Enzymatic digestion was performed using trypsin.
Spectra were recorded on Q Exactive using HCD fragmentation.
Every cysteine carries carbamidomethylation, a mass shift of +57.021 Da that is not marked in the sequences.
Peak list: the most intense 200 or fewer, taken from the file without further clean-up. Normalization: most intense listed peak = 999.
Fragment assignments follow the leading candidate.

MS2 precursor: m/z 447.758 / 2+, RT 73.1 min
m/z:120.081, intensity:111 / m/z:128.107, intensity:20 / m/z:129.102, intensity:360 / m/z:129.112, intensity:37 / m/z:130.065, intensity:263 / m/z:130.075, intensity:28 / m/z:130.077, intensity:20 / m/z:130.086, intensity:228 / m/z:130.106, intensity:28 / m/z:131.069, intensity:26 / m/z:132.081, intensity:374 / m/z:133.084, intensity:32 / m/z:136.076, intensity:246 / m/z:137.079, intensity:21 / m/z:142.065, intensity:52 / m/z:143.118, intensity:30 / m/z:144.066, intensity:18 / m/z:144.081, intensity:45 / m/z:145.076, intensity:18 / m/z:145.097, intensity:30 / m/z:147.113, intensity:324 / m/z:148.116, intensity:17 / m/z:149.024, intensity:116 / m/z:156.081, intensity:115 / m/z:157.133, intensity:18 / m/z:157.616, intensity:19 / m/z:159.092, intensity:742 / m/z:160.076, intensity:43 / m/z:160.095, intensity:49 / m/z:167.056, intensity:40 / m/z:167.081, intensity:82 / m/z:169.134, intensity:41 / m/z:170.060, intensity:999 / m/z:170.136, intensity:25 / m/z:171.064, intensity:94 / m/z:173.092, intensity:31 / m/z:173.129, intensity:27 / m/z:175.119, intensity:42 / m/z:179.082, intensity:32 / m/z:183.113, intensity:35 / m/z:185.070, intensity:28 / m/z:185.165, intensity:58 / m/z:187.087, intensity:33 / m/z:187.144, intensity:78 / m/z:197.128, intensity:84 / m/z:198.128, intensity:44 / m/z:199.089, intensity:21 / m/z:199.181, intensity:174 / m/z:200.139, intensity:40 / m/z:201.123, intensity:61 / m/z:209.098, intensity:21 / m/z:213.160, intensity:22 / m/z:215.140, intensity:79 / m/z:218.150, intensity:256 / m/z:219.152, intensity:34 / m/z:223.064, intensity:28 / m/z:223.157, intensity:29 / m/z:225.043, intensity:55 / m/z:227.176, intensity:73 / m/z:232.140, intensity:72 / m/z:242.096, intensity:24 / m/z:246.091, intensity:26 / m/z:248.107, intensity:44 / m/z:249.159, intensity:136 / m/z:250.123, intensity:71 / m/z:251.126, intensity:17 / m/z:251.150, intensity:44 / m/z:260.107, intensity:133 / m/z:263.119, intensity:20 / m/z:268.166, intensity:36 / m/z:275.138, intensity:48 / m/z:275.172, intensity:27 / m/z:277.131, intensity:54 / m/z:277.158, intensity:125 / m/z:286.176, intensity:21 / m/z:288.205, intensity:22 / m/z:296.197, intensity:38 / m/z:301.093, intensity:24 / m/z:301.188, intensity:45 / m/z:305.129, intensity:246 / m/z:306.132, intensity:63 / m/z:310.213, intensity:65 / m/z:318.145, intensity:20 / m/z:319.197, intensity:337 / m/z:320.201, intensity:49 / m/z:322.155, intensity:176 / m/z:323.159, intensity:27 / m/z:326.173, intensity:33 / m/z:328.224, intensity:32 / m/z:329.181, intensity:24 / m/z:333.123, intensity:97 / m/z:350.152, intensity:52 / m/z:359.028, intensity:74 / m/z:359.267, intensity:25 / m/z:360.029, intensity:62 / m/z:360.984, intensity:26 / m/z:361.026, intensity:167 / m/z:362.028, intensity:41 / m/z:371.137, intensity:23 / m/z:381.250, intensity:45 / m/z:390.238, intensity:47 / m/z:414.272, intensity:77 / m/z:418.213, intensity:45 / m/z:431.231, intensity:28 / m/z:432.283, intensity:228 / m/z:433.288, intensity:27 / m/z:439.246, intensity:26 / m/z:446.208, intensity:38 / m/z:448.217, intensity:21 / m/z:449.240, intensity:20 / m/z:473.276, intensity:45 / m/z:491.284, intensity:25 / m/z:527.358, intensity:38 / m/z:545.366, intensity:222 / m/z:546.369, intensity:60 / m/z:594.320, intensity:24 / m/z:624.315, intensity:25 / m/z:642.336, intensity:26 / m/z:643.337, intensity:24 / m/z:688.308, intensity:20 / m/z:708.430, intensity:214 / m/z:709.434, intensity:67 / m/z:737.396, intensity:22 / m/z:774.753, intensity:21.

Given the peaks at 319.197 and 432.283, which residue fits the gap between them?
For a gap of 113.086, the match is leucine or isoleucine (L/I), with residue mass 113.084.

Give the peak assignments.
147.113 y1 +K, 218.150 y2 +A, 319.197 y3 +T, 432.283 y4 +L, 545.366 y5 +I, 708.430 y6 +Y, 350.152 b2 +WY, 129.102 y1-H2O, 130.086 y1-NH3, 200.139 y2-H2O, 201.123 y2-NH3, 301.188 y3-H2O, 414.272 y4-H2O, 527.358 y5-H2O, 322.155 a2, 439.246 precursor-NH3²⁺, 268.166 int(LTA-H2O), 286.176 int(LTA), 310.213 int(ILT-H2O), 328.224 int(ILT), 390.238 int(YIL), 491.284 int(YILT), 136.076 immonium Y, 159.092 immonium W, 137.079 immonium Y iso1, 148.116 y1 iso1, 160.095 immonium W iso1, 219.152 y2 iso1, 320.201 y3 iso1, 323.159 a2 iso1, 433.288 y4 iso1, 546.369 y5 iso1, 709.434 y6 iso1

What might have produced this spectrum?
  WYILTAK: near certain

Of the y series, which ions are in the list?
y1, y2, y3, y4, y5 and y6.

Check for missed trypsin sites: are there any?
It has none.